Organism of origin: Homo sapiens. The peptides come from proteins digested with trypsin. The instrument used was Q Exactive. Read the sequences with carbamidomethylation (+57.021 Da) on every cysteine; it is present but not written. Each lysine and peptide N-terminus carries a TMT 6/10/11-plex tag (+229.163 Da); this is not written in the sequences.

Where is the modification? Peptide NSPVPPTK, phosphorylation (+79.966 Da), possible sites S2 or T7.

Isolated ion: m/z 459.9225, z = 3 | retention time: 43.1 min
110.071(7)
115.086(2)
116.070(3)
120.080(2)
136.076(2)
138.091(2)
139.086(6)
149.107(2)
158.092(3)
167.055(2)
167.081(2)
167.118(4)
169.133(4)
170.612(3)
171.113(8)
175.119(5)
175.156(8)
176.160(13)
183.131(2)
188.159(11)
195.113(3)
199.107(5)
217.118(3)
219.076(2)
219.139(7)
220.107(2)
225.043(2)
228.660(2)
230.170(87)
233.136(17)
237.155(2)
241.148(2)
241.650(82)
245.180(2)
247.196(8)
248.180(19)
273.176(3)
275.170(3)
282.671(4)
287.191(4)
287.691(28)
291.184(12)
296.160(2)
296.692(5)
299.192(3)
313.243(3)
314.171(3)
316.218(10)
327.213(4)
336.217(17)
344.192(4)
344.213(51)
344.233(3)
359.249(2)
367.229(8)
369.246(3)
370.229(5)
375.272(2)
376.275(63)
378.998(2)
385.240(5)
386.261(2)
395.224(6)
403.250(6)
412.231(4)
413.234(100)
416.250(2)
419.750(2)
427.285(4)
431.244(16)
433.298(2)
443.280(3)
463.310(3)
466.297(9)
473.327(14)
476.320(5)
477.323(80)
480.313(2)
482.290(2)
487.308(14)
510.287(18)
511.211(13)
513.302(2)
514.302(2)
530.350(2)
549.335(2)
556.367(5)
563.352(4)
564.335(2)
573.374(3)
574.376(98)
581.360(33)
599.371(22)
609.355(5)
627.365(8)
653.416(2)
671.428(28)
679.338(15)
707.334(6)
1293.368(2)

There is a fit between y2 at 477.323, y3 at 574.376 and y4 at 671.428 and S2, and none between y2 at 477.323, y3 at 574.376 and y4 at 671.428 and T7. The modification sits at S2, so the peptide is NS[Phospho]PVPPTK.

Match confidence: 0.99
Identified fragments:
b2-H3PO4	413.234
y3	574.376
intact tag	230.170
y2	477.323
y1	376.275
b1	344.213
y4	671.428
y3++	287.691
b3-H3PO4	510.287
y4++	336.217
a4	679.338
b2	511.211
a1	316.218
internal PT-CO	171.113
b4	707.334
b4-H3PO4	609.355
y3-H2O	556.367
internal PT	199.107
internal PP-CO	167.118
y4-H2O++	327.213
internal PP	195.113
internal PPT	296.160
y4-H2O	653.416
y1-NH3	359.249